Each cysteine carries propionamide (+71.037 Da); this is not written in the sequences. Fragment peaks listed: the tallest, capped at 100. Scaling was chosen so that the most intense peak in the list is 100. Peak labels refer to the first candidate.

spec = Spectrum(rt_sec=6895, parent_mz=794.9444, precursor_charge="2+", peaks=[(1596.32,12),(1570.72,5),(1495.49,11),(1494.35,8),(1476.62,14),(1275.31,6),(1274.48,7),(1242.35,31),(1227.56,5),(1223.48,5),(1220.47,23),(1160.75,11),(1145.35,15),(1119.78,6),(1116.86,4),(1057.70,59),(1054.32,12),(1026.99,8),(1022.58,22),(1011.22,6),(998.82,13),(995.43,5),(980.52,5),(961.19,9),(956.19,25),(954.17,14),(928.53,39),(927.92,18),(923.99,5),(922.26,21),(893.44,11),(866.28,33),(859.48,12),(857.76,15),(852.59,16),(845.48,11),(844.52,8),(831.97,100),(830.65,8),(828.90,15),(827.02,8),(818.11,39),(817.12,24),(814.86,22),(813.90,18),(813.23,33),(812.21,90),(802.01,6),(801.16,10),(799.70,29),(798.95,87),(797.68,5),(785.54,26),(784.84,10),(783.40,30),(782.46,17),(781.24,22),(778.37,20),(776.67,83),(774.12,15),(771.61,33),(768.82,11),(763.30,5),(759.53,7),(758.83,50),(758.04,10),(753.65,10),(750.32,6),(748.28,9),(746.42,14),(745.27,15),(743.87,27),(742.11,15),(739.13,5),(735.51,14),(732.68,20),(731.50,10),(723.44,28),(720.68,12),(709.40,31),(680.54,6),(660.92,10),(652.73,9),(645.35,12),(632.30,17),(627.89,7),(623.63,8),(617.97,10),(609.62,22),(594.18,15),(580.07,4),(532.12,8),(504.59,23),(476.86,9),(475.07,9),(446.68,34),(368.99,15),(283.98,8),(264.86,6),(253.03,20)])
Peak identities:
* 732.68 = y7
* 928.53 = y9
* 1057.70 = y10
* 857.76 = b8
* 1227.56 = b11
Possible peptides:
  LAIAYEPVWAIGTGK 90%
PTMs: none
Formula: C76H117N17O20
Mass error: +5.1 ppm
Share of listed intensity explained: 8%
Protein: Triosephosphate isomerase (tpiA, A0ABQ0E7S5)
Neutral mass: 1587.874 Da

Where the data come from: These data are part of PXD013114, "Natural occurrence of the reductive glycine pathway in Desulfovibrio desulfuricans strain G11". This one is from Desulfovibrio falkowii. Tests whether Desulfovibrio desulfuricans strain G11 fixes CO2 through the reductive glycine pathway. Label-free proteomes of cells grown autotrophically (H2/CO2/sulphate) were compared with cells grown heterotrophically with added acetate (acetate/H2/CO2/sulphate), in biological replicates; only two heterotrophic runs are in this set. Sample conditions: strain: G11 (DSM 7057); material: cells; medium: heterotrophic (acetate/H2/CO2/sulphate); time: late exponential phase. Protein cleavage by trypsin. Acquisition: CID on LTQ Orbitrap. Fragment masses are of low resolution, good to about 0.5 m/z.